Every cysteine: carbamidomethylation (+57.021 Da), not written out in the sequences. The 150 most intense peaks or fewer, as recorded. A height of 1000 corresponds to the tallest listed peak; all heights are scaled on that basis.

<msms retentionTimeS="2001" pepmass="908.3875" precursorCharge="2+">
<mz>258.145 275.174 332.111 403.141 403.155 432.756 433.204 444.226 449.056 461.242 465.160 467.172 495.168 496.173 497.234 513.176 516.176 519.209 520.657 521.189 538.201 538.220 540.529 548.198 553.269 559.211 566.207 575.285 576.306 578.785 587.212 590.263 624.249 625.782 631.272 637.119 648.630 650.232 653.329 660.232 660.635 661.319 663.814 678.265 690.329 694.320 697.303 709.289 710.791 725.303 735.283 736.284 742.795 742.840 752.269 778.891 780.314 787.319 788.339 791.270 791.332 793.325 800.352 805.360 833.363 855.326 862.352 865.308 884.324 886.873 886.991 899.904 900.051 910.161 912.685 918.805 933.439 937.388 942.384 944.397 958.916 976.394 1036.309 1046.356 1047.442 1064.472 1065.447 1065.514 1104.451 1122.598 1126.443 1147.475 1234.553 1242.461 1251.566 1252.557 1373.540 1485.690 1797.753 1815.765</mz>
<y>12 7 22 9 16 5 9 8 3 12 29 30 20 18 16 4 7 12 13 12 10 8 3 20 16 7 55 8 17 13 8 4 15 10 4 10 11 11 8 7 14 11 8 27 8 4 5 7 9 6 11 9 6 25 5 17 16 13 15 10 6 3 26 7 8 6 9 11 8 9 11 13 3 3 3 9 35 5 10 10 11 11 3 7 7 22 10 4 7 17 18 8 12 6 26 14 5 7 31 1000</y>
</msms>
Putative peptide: TDDYAWMKDDNWQK
Match confidence: 99%
PTMs: none
Elemental formula: C80H110N20O27S
Mass error: +1.9 ppm
Cleavages seen: 11 of 13
From protein: Protease II PtrB (ptrB, A0A0H3C724)
Taxon: Caulobacter vibrioides
Observed mass: 1814.760 Da
Assigned peaks:
  275.174 y_2
  461.242 y_3
  575.285 y_4
  690.329 y_5
  805.360 y_6
  933.439 y_7
  1064.472 y_8
  625.782 y_9 2+
  742.840 y_11 2+
  800.352 y_12 2+
  332.111 b_3
  495.168 b_4
  566.207 b_5
  1126.443 b_9
  678.265 b_11 2+
  258.145 y_2-NH3
  444.226 y_3-NH3
  787.319 y_6-H2O
  1047.442 y_8-NH3
  791.332 y_12-H2O 2+
  548.198 b_5-H2O
  865.308 b_7-H2O
  467.172 a_4
  1815.765 precursor

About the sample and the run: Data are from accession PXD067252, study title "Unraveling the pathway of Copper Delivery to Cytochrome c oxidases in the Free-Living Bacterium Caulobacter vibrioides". This sample is of Caulobacter vibrioides NA1000 origin. Conditions of this sample: strain: NA1000; material: whole cells. The protease here was trypsin. Source instrument: timsTOF Pro.